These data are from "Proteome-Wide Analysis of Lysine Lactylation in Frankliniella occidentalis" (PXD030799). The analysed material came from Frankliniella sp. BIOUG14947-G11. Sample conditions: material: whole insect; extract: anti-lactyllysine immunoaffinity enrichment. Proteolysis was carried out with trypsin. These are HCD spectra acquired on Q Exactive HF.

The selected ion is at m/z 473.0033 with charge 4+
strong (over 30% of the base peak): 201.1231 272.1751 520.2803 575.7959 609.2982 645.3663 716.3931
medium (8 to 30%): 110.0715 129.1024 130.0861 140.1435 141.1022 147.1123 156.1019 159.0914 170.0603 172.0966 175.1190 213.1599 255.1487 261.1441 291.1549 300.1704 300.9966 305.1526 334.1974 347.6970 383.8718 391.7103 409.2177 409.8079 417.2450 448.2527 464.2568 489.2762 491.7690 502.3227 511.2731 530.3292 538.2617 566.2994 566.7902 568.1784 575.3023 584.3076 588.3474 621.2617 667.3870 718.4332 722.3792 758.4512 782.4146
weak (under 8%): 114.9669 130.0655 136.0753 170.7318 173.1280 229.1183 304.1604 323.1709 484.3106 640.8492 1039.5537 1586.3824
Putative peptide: AK[Lactyl]HEAIQGSIDHIIER [0.90]
Modified residues: lactylation on K2
Formula: C81H133N25O27
Error: +2.0 ppm
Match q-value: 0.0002
Precursor neutral mass: 1887.984 Da
Residues whose order the peaks leave open: A1-H3
Peak labels: 175.1190 (y1), 304.1604 (y2), 417.2450 (y3), 530.3292 (y4), 667.3870 (y5), 334.1974 (y5^2), 782.4146 (y6), 391.7103 (y6^2), 448.2527 (y7^2), 491.7690 (y8^2), 1039.5537 (y9), 520.2803 (y9^2), 584.3076 (y10^2), 640.8492 (y11^2), 409.2177 (b3), 538.2617 (b4), 609.2982 (b5), 305.1526 (b5^2), 722.3792 (b6), 511.2731 (y9-H2O^2), 575.3023 (y10-H2O^2), 575.7959 (y10-NH3^2), 173.1280 (internal SI-CO), 201.1231 (internal SI), 229.1183 (internal ID), 110.0715 (imm H)